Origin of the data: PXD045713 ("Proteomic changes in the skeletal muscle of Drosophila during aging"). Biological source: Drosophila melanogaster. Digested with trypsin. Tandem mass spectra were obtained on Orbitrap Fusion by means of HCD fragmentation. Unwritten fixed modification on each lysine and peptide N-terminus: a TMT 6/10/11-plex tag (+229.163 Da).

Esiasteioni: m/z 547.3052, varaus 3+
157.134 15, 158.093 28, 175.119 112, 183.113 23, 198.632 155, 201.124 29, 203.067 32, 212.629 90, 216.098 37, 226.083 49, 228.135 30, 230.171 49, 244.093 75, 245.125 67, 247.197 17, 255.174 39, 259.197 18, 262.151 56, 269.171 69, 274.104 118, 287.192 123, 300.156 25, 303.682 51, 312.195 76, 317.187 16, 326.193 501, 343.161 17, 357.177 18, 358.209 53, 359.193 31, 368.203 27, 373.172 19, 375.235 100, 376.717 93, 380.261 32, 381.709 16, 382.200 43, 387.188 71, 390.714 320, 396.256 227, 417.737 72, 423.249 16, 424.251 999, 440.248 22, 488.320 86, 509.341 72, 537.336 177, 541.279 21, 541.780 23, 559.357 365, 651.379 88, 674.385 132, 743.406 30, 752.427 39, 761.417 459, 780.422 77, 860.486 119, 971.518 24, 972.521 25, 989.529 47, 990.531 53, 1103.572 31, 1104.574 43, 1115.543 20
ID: GHINEVSDAIISR
Match probability: 0.99
PTMs: only the fixed ones
Calculated monoisotopic mass: 1638.8892 Da
Precursor error: +2.8 ppm
Matched intensity: 89%
Bonds covered: 12 of 12
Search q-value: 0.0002
Source protein: Muscle-specific protein 300 kDa (Msp300, M9MRD1)
Residues: 2346-2358
Order not shown by the fragments: none
Annotation: {"y1-NH3": 158.093, "y1": 175.119, "int IS-H2O": 183.113, "int IS": 201.124, "int SD": 203.067, "b2²⁺": 212.629, "int NE-CO": 216.098, "int NE-H2O": 226.083, "int IN": 228.135, "whole tag": 230.171, "int NE": 244.093, "y2-NH3": 245.125, "a1": 259.197, "y2": 262.151, "b3²⁺": 269.171, "int SDA": 274.104, "b1": 287.192, "int DAI": 300.156, "b4-H2O²⁺": 317.187, "b4²⁺": 326.193, "int NEV": 343.161, "int INE": 357.177, "y3-NH3": 358.209, "int VSDA": 373.172, "y3": 375.235, "b5-H2O²⁺": 381.709, "b5-NH3²⁺": 382.200, "int SDAI": 387.188, "b5²⁺": 390.714, "a2": 396.256, "b2": 424.251, "b6²⁺": 440.248, "y4": 488.320, "a3": 509.341, "b3": 537.336, "b8²⁺": 541.279, "b8²⁺ isotope": 541.780, "y5": 559.357, "b4": 651.379, "y6": 674.385, "y7-H2O": 743.406, "a5": 752.427, "y7": 761.417, "b5": 780.422, "y8": 860.486, "y9-H2O": 971.518, "y9-H2O isotope": 972.521, "y9": 989.529, "y9 isotope": 990.531, "y10": 1103.572}